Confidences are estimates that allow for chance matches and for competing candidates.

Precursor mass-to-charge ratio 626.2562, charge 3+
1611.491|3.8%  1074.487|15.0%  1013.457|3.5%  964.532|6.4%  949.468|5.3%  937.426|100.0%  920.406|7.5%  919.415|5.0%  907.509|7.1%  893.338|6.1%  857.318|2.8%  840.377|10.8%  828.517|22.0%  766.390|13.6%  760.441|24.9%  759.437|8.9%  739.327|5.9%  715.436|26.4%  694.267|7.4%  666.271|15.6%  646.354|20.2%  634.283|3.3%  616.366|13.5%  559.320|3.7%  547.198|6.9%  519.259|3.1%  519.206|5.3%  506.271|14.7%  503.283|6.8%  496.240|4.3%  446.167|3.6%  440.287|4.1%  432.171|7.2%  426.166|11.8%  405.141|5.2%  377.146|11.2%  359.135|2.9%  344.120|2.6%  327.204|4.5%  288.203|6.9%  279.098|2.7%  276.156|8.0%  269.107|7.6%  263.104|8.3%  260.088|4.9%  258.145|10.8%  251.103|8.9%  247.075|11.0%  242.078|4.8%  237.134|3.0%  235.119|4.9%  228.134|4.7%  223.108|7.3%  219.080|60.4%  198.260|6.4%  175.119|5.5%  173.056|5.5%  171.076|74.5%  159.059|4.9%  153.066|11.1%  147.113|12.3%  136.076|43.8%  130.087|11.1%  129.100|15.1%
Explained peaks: 147.113 is y1, 276.156 is y2, 496.240 is y4, 739.327 is y6, 840.377 is y7, 937.426 is y8, 1074.487 is y9, 247.075 is b2, 130.087 is y1-17, 258.145 is y2-18, 919.415 is y8-18, 920.406 is y8-17, 857.318 is b14-17^2+, 219.080 is a2, 235.119 is int(HP), 251.103 is int(DY-28), 263.104 is int(FD), 269.107 is int(MH), 279.098 is int(DY), 426.166 is int(FDY), 432.171 is int(YMH), 547.198 is int(DYMH), 136.076 is immonium Y
ID: DMFDYMHPTENGYEK, 99%
PTMs: none; Precursor mass error: +1.3 ppm; Intensity explained: 47%; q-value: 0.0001; Protein's organism: Schistosoma mansoni; Residues whose order the peaks leave open: D1-M2, F3-M6, E10-N11, G12-Y13
Likely co-fragmented peptide: DGNGFISAAELR (2+, m/z 625.31): 173.056 is b2, 175.119 is y1, 288.203 is y2, 344.120 is b4, 559.320 is y5, 646.354 is y6, 759.437 is y7

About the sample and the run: Source organism: Schistosoma mansoni. Conditions of this sample: material: esophageal fragment; time: adult, 45 days after mouse infection. Enzyme: trypsin.